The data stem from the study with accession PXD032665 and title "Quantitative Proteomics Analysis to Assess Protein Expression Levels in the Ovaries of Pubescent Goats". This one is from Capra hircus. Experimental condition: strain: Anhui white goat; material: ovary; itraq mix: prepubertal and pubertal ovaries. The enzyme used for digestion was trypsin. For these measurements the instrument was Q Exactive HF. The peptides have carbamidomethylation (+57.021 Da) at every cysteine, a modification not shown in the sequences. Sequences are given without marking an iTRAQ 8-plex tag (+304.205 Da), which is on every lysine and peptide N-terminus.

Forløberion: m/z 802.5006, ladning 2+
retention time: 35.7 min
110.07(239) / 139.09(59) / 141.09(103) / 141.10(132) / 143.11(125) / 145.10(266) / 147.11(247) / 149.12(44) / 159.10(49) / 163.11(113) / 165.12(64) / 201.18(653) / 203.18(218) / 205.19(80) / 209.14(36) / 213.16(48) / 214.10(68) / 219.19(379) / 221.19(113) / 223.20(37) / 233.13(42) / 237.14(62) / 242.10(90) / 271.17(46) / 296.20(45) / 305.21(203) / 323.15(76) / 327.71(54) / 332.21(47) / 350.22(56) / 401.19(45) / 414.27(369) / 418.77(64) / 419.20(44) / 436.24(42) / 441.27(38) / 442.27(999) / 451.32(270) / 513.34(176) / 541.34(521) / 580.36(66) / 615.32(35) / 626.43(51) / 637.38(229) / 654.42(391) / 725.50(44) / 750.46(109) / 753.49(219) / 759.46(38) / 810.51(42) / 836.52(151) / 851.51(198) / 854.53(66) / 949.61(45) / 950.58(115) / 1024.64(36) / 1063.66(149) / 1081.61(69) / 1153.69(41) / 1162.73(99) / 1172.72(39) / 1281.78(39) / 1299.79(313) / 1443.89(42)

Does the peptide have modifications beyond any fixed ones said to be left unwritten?
Nope.

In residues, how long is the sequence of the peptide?
Length: 9 residues.

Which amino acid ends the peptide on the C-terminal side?
That is lysine (K).

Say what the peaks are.
442.27 -> b1 | 541.34 -> b2 | 654.42 -> b3 | 414.27 -> a1 | 451.32 -> y1 | 110.07 -> H immonium | 637.38 -> y3 | 753.49 -> b4 | 305.21 -> intact tag | 851.51 -> y5 | 513.34 -> a2 | 836.52 -> b5-H2O | 1063.66 -> y7 | 950.58 -> y6 | 750.46 -> y4 | 1162.73 -> y8 | 854.53 -> b5 | 580.36 -> y2 | 418.77 -> b5-H2O^2 | 626.43 -> a3 | 213.16 -> internal-VL | 949.61 -> b6-H2O | 1153.69 -> b8 | 1024.64 -> b7

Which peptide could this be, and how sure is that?
HVLVTLGEK
How sure: 99%

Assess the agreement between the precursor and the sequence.
Theoretical m/z = 802.5032, thus error = -3.2 ppm.

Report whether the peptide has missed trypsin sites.
Zero.

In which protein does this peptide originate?
Myosin light chain 6B (MYL6B, A0A8C2SGM8), residues 171 to 179.

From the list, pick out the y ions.
y1, y2, y3, y4, y5, y6, y7 and y8.